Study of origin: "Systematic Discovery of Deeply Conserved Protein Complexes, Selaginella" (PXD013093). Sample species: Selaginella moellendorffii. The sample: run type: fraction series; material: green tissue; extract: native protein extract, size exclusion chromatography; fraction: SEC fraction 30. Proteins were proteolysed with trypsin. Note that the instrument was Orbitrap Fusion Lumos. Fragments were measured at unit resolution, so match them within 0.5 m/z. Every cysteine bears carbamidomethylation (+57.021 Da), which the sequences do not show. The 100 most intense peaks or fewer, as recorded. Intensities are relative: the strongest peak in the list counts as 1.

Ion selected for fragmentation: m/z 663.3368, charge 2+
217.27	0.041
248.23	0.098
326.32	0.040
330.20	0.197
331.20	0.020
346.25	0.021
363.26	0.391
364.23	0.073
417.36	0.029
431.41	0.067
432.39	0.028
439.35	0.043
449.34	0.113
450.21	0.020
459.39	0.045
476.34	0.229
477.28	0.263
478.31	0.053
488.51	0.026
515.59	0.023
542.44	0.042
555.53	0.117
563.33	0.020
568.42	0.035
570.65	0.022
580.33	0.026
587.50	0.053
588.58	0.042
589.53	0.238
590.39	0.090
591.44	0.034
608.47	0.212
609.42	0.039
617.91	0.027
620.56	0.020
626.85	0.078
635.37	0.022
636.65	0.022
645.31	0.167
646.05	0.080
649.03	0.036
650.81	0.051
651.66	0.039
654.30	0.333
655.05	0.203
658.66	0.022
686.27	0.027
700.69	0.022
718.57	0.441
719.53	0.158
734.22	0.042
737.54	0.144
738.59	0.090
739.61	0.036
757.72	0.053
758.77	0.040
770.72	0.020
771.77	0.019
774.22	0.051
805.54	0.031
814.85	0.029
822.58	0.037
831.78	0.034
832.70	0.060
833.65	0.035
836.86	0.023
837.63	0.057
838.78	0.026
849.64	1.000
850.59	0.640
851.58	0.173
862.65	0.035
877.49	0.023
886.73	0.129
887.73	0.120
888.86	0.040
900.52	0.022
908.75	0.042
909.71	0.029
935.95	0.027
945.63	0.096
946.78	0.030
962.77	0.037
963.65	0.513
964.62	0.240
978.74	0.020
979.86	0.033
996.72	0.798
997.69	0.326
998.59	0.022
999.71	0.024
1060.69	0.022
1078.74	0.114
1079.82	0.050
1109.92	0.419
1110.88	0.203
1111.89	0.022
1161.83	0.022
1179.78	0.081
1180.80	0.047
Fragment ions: y2 248.23 | y3 363.26 | y4 476.34 | y5 589.53 | y6 718.57 | y7 849.64 | y8 996.72 | y9 1109.92 | y9 2+ 555.53 | b2 217.27 | b3 330.20 | b4 477.28 | b5 608.47 | b6 737.54 | b8 963.65 | b9 1078.74 | b10 1179.78 | y8-H2O 978.74 | b8-H2O 945.63 | b9-H2O 1060.69 | a4 449.34 | a7 822.58 | precursor-H2O 2+ 654.30 | y3 isotope 364.23 | b4 isotope 478.31 | b5 isotope 609.42 | y6 isotope 719.53 | b6 isotope 738.59 | b8-H2O isotope 946.78 | b8 isotope 964.62 | y8 isotope 997.69 | b9 isotope 1079.82 | y9 isotope 1110.88 | b10 isotope 1180.80
What it could be:
1) TDLFMELIDTK (99%)
PTMs: none
Elemental formula: C59H96N12O20S
Monoisotopic mass: 1324.6585 Da
Bonds covered: 9 of 10
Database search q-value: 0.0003
Neutral mass: 1324.659 Da
Residues the ladder does not order: T1-D2